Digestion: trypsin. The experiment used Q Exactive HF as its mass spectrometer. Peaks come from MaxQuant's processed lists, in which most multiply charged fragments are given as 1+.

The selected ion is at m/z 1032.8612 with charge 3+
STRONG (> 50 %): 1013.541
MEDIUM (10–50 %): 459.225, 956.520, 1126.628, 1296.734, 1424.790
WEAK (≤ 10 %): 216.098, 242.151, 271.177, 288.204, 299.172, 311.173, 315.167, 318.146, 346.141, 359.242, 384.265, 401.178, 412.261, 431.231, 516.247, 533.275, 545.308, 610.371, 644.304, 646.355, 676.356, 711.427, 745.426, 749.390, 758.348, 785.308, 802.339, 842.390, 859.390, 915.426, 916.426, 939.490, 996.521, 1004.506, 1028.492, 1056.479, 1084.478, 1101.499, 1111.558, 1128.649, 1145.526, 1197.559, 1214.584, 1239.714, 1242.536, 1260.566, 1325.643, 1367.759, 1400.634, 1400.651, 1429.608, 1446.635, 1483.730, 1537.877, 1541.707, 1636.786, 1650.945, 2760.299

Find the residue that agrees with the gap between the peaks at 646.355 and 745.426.
Subtraction gives 99.071, which matches the residue mass of valine (V) (99.068).

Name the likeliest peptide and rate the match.
(pyro)-QYALGQNTSQADWLIGAGLLGPNVTGEALR [99%]

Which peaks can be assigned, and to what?
288.204 -> y2 +LR; 359.242 -> y3 +A; 545.308 -> y5 +GE; 646.355 -> y6 +T; 745.426 -> y7 +V; 956.520 -> y9 +PN; 1013.541 -> y10 +G; 1126.628 -> y11 +L; 1239.714 -> y12 +L; 1296.734 -> y13 +G; 1367.759 -> y14 +A; 1424.790 -> y15 +G; 1537.877 -> y16 +I; 1650.945 -> y17 +L; 346.141 -> b3 +(pyro)-QYA; 459.225 -> b4 +L; 516.247 -> b5 +G; 644.304 -> b6 +Q; 758.348 -> b7 +N; 859.390 -> b8 +T; 1145.526 -> b11 +SQA; 1260.566 -> b12 +D; 1446.635 -> b13 +W; 271.177 -> y2-NH3; 315.167 -> y6-NH3 2+; 939.490 -> y9-NH3; 996.521 -> y10-NH3; 1056.479 -> b10-H2O; 1242.536 -> b12-H2O; 1429.608 -> b13-NH3; 1541.707 -> b14-H2O; 318.146 -> a3; 431.231 -> a4; 216.098 -> internal NT; 242.151 -> internal ALG; 299.172 -> internal LGQ; 311.173 -> internal PNV; 401.178 -> internal GQNT

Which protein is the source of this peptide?
Neutral metalloproteinase (prtS, A0ABY3Z6J2), residues 198 to 227.

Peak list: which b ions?
b3, b4, b5, b6, b7, b8, b11, b12 and b13.

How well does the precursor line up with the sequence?
Theoretical m/z 1032.8631; mass error -1.9 ppm.